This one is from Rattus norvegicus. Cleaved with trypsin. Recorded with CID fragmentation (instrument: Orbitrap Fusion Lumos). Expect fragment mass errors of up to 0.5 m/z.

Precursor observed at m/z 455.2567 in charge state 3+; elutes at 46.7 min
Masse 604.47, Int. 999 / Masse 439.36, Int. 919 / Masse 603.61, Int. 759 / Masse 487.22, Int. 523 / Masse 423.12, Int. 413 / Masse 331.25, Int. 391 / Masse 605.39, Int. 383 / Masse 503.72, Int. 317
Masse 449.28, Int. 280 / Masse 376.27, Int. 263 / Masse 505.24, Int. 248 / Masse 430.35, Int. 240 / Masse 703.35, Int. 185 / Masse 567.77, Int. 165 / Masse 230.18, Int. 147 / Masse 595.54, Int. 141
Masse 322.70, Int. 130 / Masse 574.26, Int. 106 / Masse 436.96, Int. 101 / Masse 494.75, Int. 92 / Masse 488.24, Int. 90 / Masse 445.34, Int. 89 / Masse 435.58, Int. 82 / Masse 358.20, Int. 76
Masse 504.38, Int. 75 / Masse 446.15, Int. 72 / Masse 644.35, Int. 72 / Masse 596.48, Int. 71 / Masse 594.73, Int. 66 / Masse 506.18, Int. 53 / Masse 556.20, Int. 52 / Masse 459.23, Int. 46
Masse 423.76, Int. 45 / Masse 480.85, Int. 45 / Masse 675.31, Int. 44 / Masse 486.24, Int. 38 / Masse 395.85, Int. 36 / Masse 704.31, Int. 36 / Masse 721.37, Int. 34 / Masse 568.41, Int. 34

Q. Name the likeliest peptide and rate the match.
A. [TMT6plex]-GAESEREK[TMT6plex]
Est. probability: 99%

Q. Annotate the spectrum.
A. y(1) = 376.27, y(2) = 505.24, y(3)^2 = 331.25, y(4)^2 = 395.85, y(5)^2 = 439.36, y(6)^2 = 503.72, b(3) = 487.22, b(4) = 574.26, b(5) = 703.35, y(3)-NH3 = 644.35, a(3) = 459.23, b(6)^2 or y(5)-H2O^2 = 430.35, b(7)^2 or y(6)-H2O^2 = 494.75, p-H2O^3 = 449.28, y(2) isotope = 506.18, b(5) isotope = 704.31

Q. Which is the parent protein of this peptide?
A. Apoptotic chromatin condensation inducer in the nucleus (Acin1, E9PST5), residues 518 to 525.

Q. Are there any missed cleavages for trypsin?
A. Number missed: 1, directly after R6.

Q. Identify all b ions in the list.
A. b3, b4 and b5.